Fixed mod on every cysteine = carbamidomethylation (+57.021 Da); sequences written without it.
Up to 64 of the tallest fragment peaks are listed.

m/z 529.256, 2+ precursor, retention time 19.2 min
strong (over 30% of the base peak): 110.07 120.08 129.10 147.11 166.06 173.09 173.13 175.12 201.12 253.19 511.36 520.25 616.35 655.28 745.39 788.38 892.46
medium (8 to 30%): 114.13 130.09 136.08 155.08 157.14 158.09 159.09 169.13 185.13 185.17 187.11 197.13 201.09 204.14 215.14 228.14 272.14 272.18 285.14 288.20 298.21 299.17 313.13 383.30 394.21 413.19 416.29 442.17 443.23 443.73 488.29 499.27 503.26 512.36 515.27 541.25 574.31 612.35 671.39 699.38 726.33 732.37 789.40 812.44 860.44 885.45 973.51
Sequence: [+27.9949]-HFEQAIER
Chance of being right: 85%
Next best: none found
Molecular formula: C46H68N14O15
Matched intensity: 35%
Cleavages seen: 5 of 7
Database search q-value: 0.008
Source protein: Mitochondrial inner membrane m-AAA protease component AFG3L2 (AFG3L2, Q9Y4W6)
Residues: 544-551
Organism: Homo sapiens
Peak assignments:
b1	166.06
imm(H)	110.07
y1	175.12
y6	745.39
y7	892.46
parent-H2O++	520.25
y5	616.35
imm(F)	120.08
b2	313.13
y4	488.29
a2	285.14
y1-NH3	158.09
b3	442.17

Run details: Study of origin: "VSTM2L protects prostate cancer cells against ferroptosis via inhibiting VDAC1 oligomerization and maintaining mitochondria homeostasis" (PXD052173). Origin (species): Homo sapiens. Sample conditions: strain: LNCaP; material: cells; health: prostate cancer; genotype: overexpression of Flag-VDAC1; treatment: anti-Flag pull-down of VDAC1; extract: anti-Flag immunoprecipitate, gel bands. The protein sample was treated with trypsin for digestion. These are HCD spectra acquired on Q Exactive HF.